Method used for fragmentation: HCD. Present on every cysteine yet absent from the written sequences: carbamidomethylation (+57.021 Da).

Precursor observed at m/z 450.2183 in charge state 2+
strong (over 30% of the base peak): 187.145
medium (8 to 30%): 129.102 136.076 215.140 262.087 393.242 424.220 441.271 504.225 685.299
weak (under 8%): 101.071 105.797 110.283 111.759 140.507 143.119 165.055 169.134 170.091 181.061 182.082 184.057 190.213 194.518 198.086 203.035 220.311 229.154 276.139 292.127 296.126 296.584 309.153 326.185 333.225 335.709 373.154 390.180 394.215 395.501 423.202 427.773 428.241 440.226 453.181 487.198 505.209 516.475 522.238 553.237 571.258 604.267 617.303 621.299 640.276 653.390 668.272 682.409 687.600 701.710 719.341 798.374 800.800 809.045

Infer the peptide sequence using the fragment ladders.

Precursor: m/z 450.2183; charge: 2+; neutral mass: 898.422 Da.

y series (read from the C-terminus; start 19.018, water plus a proton):
y1 182.082: +163.064 = Y
y2 296.126: +114.044 = N
y3 424.220: +128.094 = K
y4 571.258: +147.038 = M(+15.99)
y5 685.299: +114.041 = N
MH+ - last y ion: 214.13 = perhaps L/I + T (order unknown)

What the steps support is [214.13 Da]NM(+15.99)KNY; they leave the rest open.

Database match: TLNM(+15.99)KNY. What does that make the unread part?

TL accounts for the 214.13 gap (calc. 214.132).
Its calculated mass is 898.422 Da, and the precursor gives 898.422.

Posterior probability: 0.99
What each peak is: 182.082: y1, 296.126: y2, 424.220: y3, 571.258: y4, 685.299: y5, 215.140: b2, 621.299: y5-CH4SO, 668.272: y5-NH3, 187.145: a2, 262.087: internal-NM(+15.99), 276.139: internal-M(+15.99)K, 390.180: internal-NM(+15.99)K, 504.225: internal-NM(+15.99)KN, 136.076: immonium Y